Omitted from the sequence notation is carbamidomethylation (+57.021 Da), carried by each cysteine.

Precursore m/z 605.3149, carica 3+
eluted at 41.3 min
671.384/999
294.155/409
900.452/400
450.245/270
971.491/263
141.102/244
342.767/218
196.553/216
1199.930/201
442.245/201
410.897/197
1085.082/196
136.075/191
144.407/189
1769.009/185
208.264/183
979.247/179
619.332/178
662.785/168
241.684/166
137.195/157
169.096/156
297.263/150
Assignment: GHVVGPAQPAGGDPLTGGAR
Estimated confidence: 0.90
Alternatives: none
Modified residues: none | Formula: C77H124N26O25 | Mass error: -0.1 ppm | From protein: Phospholipase A2-activating protein (PLAA, A0A671YXC1) | Precursor neutral mass: 1812.923 Da | Residues whose order the peaks leave open: G1-V3, V4-G5, P6-A10, G12-D13, P14-R20
Explained peaks:
mz,ion
141.102,PA-CO internal
169.096,PA internal
294.155,b3
450.245,b5
671.384,y7
900.452,y10
971.491,b11

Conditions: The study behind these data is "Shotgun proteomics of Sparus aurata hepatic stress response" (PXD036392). Sample species: Sparus aurata. The sample: material: liver; trial: net handling; time: 45 days. The digestion used trypsin. Source instrument: Q Exactive.